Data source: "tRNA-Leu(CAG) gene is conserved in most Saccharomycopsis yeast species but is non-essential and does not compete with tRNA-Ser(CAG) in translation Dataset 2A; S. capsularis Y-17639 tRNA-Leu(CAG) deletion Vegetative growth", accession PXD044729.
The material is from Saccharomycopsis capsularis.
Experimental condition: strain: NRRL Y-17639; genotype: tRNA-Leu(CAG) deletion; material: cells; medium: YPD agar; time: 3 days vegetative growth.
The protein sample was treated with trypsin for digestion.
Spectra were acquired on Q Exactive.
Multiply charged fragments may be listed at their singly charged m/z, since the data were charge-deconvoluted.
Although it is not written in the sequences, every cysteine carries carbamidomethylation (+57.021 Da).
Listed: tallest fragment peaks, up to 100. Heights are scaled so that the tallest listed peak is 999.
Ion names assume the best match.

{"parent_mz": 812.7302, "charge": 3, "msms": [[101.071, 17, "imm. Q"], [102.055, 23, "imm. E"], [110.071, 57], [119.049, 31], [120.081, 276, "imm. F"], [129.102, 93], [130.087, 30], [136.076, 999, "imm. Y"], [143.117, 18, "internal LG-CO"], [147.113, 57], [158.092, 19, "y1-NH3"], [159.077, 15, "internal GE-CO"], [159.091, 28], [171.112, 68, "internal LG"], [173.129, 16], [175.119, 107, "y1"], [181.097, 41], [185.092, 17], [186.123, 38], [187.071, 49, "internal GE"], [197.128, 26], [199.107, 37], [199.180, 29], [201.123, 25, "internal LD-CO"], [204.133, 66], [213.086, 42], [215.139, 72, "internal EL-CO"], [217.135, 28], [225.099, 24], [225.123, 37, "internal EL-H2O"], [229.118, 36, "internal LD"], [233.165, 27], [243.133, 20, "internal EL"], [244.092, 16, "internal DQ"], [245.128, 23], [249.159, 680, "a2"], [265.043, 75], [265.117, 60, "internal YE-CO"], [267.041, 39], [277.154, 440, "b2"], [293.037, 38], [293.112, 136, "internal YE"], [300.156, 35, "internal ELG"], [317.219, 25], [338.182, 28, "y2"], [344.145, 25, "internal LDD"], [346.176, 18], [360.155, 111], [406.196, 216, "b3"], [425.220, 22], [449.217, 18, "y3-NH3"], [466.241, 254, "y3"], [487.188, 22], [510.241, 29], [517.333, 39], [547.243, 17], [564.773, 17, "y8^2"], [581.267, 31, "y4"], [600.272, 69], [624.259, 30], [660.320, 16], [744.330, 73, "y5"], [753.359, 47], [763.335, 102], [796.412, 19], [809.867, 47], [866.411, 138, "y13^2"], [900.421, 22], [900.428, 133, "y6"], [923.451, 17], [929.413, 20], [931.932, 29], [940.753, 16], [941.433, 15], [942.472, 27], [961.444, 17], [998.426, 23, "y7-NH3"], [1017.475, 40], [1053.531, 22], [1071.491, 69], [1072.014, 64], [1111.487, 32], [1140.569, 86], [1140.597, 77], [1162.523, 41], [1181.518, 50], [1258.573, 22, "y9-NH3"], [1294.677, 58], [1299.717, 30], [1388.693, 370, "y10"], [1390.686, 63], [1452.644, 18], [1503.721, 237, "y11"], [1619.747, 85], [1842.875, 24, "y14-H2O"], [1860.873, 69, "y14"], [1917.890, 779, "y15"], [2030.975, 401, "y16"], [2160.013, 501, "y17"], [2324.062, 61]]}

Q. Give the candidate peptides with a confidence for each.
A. IYELGELDDLFIDRYDQYR
Chance of being right: 99%

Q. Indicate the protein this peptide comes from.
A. Lipid-binding protein (DASC09_013650, A0AAV5QI27, Saccharomycopsis crataegensis), residues 108 to 126.

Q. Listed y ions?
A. y1, y2, y3, y4, y5, y6, y8, y10, y11, y13, y14, y15, y16 and y17.